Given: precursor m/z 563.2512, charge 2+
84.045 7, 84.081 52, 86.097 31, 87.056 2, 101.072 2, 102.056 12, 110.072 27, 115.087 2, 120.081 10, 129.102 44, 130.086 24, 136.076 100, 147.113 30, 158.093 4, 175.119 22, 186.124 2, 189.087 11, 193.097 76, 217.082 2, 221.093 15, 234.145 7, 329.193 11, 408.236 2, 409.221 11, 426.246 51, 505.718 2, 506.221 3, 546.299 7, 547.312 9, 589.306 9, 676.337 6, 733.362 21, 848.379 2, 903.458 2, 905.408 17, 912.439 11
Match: GYGDGSYPPGR
Probability correct: 0.99
Calculated mass: 1124.4887 Da
Explained intensity: 54%
Bonds covered: 8 of 10
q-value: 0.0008
Observed mass: 1124.488 Da
Residues whose order the peaks leave open: G1-Y2, P9-G10
Explained peaks: immonium Y at 136.076, a2+ at 193.097, y4+ at 426.246, y1+ at 175.119, y7+ at 733.362, y9+ at 905.408, b2+ at 221.093, y4-NH3+ at 409.221, y3+ at 329.193, y5+ at 589.306, y6+ at 676.337, y1-NH3+ at 158.093, y8+ at 848.379, y4-H2O+ at 408.236

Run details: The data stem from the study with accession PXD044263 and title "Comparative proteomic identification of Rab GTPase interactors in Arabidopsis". Material from Arabidopsis thaliana was analysed. Sample conditions: strain: Col-0; material: roots; treatment: naphthyl acetic acid; dose: 5 µM; time: 3 days after treatment (17 days growth); medium: 0.3x Murashige and Skoog, 1% sucrose, liquid; extract: anti-GFP co-immunoprecipitation of crosslinked microsomes. The proteins underwent trypsin digestion. Acquired on Q Exactive.